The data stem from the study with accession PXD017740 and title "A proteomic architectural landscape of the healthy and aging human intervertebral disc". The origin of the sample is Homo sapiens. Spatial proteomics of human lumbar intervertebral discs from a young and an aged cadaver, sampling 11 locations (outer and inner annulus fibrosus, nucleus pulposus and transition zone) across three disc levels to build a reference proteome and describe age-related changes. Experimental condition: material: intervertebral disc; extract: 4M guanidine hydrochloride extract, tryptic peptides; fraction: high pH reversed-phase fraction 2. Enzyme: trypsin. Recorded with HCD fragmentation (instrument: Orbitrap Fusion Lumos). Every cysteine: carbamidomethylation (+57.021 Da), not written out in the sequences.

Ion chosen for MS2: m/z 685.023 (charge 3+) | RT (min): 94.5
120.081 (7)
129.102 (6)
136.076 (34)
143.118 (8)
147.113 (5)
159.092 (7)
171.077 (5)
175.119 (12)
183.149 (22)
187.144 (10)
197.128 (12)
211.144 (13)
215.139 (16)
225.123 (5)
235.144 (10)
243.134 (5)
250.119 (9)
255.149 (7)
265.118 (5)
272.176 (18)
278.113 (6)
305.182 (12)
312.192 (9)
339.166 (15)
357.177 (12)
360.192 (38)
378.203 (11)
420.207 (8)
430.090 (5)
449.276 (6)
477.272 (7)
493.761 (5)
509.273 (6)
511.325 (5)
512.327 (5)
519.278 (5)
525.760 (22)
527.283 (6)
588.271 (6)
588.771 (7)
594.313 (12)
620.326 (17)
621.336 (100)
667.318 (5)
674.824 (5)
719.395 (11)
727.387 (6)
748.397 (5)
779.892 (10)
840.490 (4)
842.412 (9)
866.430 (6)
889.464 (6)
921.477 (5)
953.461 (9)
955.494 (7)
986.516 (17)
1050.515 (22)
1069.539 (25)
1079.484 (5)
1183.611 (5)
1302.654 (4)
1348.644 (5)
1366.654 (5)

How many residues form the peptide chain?
20 amino acid residues.

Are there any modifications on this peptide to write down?
Yes, modified as follows: oxidation on M13.

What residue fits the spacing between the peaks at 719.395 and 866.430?
Subtraction gives 147.035, which matches the residue mass of methionine (M) with oxidation (147.035).

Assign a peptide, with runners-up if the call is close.
ITYVPITGGTPSM[+15.9949]VTVDGTK
ID confidence: high

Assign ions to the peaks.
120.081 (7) [?]
129.102 (6) [y1-H2O+]
136.076 (34) [immonium Y]
143.118 (8) [?]
147.113 (5) [y1+]
159.092 (7) [?]
171.077 (5) [?]
175.119 (12) [?]
183.149 (22) [?]
187.144 (10) [a2+]
197.128 (12) [b2-H2O+]
211.144 (13) [?]
215.139 (16) [b2+]
225.123 (5) [?]
235.144 (10) [?]
243.134 (5) [?]
250.119 (9) [?]
255.149 (7) [?]
265.118 (5) [?]
272.176 (18) [?]
278.113 (6) [?]
305.182 (12) [y3+]
312.192 (9) [int. PIT]
339.166 (15) [?]
357.177 (12) [?]
360.192 (38) [b3-H2O+]
378.203 (11) [b3+]
420.207 (8) [y4+]
430.090 (5) [?]
449.276 (6) [a4+]
477.272 (7) [b4+]
493.761 (5) [y10-CH4SO++]
509.273 (6) [?]
511.325 (5) [?]
512.327 (5) [?]
519.278 (5) [y5+]
525.760 (22) [y10++]
527.283 (6) [int. PITGGT]
588.271 (6) [?]
588.771 (7) [?]
594.313 (12) [?]
620.326 (17) [y6+]
621.336 (100) [?]
667.318 (5) [?]
674.824 (5) [y14-H2O++]
719.395 (11) [y7+]
727.387 (6) [?]
748.397 (5) [?]
779.892 (10) [y16-H2O++]
840.490 (4) [?]
842.412 (9) [?]
866.430 (6) [y8+]
889.464 (6) [y9-CH4SO+]
921.477 (5) [?]
953.461 (9) [y9+]
955.494 (7) [?]
986.516 (17) [y10-CH4SO+]
1050.515 (22) [y10+]
1069.539 (25) [?]
1079.484 (5) [?]
1183.611 (5) [?]
1302.654 (4) [y14-CH4SO+]
1348.644 (5) [y14-H2O+]
1366.654 (5) [y14+]

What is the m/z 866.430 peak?
m/z 866.430 is assigned as y8+, that is, the last 8 residues (MVTVDGTK), charge 1+.

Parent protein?
Tenascin (TNC, P24821), residues 1742 to 1761.